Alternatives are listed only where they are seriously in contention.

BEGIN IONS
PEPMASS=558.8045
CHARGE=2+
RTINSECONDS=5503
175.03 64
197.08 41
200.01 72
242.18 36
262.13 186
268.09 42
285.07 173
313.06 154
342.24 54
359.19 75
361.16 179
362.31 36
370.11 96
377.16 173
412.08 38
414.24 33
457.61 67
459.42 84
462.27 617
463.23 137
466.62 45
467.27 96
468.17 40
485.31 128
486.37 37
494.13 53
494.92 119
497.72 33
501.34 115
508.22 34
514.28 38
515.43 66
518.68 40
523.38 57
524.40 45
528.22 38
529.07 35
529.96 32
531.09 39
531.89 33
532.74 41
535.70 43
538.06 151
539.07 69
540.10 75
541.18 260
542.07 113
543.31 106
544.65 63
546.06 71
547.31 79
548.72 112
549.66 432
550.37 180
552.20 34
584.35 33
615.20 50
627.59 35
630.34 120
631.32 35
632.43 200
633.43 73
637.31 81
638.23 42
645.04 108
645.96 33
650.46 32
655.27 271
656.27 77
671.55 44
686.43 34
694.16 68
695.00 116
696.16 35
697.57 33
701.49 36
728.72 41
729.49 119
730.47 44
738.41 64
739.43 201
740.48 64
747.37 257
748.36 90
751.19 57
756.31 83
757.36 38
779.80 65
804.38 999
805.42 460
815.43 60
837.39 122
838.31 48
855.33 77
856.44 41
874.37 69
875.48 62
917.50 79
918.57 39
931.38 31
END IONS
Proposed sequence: AGALGDAVTVSR
Match probability: 99%
PTMs: none | Elemental formula: C46H81N15O17 | Theoretical neutral mass: 1115.5935 Da | Mass error: +0.9 ppm | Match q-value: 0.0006 | From protein: Large ribosomal subunit protein eL22 (KIW84_064087, A0A9D4W9C9) | Protein positions: 51-62 | Organism: Pisum sativum | Precursor neutral mass: 1115.594 Da
Annotation: 175.03 (y1), 200.01 (b3), 262.13 (y2), 285.07 (a4), 313.06 (b4), 342.24 (a5), 361.16 (y3), 362.31 (y3 M+1), 370.11 (b5), 459.42 (y9(2+)), 462.27 (y4), 463.23 (y4 M+1), 467.27 (b6-H2O), 468.17 (b6-H2O M+1), 485.31 (b6), 486.37 (b6 M+1), 494.92 (y10(2+)), 549.66 (parent-H2O(2+)), 632.43 (y6), 633.43 (y6 M+1), 637.31 (b8-H2O), 638.23 (b8-H2O M+1), 655.27 (b8), 656.27 (b8 M+1), 738.41 (b9-H2O), 747.37 (y7), 748.36 (y7 M+1), 756.31 (b9), 757.36 (b9 M+1), 804.38 (y8), 805.42 (y8 M+1), 837.39 (b10-H2O), 838.31 (b10-H2O M+1), 917.50 (y9), 918.57 (y9 M+1)

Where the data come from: Sample source (organism): Lathyrus oleraceus. The study compares root proteome responses of a highly symbiotically responsive pea genotype (k-8274) and a low-responsive genotype (k-3358) grown in non-sterile soil. Plants were left uninoculated, given mineral nitrogen, inoculated with rhizobia, or co-inoculated with rhizobia and arbuscular mycorrhizal fungi, and roots were harvested after four weeks. This deposit holds only a subset of runs (control and rhizobia plus AMF). Roots ground frozen, phenol extraction with methanol/ammonium acetate precipitation, TCEP/iodoacetamide, trypsin digestion, C18 stage-tip cleanup; label-free nanoLC (PepMap C18) DDA on LTQ-Orbitrap XL. Conditions of this sample: strain: k-3358 (low responsive); material: root; treatment: Rhizobium leguminosarum bv. viciae RCAM 1026 + arbuscular mycorrhizal fungi; time: 4 weeks growth; medium: non-sterile soil. The enzyme used for digestion was trypsin. Fragmentation was carried out by CID. MS2 resolution: low (0.5 m/z tolerance).